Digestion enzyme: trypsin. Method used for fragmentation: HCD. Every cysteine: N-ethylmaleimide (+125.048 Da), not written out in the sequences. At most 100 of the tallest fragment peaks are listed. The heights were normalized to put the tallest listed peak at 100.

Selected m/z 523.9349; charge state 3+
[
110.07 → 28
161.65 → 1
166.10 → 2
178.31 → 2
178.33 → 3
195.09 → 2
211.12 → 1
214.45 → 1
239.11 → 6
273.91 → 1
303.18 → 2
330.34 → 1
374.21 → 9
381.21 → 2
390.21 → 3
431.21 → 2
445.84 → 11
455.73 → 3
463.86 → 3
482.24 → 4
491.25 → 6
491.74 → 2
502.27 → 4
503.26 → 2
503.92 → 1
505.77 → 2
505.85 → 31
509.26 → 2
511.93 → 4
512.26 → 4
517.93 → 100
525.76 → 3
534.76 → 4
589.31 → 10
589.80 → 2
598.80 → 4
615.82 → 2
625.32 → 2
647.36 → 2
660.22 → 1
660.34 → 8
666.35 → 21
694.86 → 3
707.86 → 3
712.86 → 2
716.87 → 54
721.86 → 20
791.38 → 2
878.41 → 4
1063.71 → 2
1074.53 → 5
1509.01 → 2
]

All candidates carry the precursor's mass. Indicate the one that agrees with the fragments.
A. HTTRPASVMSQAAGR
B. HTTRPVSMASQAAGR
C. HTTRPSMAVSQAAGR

B, i.e. HTTRPVSMASQAAGR. The b and y ions that match come to 12 for A, 17 for B and 12 for C.

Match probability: 99%
Interpreted peaks: {"Imm-H": 110.07, "a2": 211.12, "b2": 239.11, "y3": 303.18, "y4": 374.21, "b7-H2O²⁺": 381.21, "b7²⁺": 390.21, "b8²⁺": 455.73, "b9-H2O²⁺": 482.24, "b9²⁺": 491.25, "y5": 502.27, "prec-H2O³⁺": 517.93, "b10-H2O²⁺": 525.76, "b10²⁺": 534.76, "y6": 589.31, "b11-H2O²⁺": 589.80, "b11²⁺": 598.80, "y12²⁺": 615.82, "y7": 660.34, "y13²⁺": 666.35, "y14-H2O²⁺": 707.86, "y14²⁺": 716.87, "y8": 791.38, "y9": 878.41, "y11": 1074.53}